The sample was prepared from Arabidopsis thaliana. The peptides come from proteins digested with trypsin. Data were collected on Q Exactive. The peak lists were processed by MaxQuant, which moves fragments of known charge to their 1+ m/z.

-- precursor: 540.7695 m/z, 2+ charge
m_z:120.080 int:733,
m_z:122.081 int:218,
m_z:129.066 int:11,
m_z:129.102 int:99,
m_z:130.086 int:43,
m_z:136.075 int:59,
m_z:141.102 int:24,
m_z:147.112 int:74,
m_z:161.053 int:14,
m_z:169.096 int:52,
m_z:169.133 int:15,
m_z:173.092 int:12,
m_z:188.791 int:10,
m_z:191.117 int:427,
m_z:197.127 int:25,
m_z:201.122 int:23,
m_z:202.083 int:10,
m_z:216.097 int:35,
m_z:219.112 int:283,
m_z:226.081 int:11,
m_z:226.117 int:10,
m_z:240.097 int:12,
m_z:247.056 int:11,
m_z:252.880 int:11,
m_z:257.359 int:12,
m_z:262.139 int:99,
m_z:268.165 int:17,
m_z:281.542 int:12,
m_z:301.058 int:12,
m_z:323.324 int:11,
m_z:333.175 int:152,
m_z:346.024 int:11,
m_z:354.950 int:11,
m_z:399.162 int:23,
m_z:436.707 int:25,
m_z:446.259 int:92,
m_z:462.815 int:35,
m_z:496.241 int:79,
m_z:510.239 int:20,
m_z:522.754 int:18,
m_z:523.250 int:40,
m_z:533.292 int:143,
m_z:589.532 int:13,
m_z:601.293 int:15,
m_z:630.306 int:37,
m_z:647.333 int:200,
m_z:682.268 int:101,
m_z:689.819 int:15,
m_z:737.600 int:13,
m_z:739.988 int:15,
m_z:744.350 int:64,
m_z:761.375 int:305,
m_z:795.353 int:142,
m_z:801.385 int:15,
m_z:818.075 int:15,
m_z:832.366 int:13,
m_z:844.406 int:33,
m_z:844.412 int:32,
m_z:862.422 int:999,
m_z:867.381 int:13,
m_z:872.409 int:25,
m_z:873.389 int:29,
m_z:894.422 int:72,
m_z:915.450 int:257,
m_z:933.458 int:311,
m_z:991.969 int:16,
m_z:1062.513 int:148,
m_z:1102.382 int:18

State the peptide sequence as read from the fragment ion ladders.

Precursor neutral mass is 1079.524 Da (m/z 540.7695, charge state 2+).

y ions read from the C-terminal end; the starting point is water plus a proton (19.018):
y1 147.112: +128.094 = K
y2 262.139: +115.027 = D
y3 333.175: +71.036 = A
y4 446.259: +113.084 = L/I
y5 533.292: +87.033 = S
y6 647.333: +114.041 = N
y7 761.375: +114.042 = N
y8 862.422: +101.047 = T
y9 933.458: +71.036 = A
Step from the last y ion to MH+: 147.07 = F

Peptide: FATNNSLADK | calculated mass: 1079.525 Da. Caveat: nothing in these steps tells L from I.

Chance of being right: 99%
Labelled peaks:
ion	m/z
imm(F)	120.08
y1-18	129.10
y1-17	130.09
y1	147.11
internal AT	173.09
a2	191.12
internal SL	201.12
internal NS	202.08
internal TN	216.10
b2	219.11
y2	262.14
y3	333.18
y4	446.26
y5	533.29
y6-17	630.31
y6	647.33
y7-17	744.35
y7	761.38
b8-18	801.39
y8-18	844.41
y8	862.42
y9-18	915.45
y9	933.46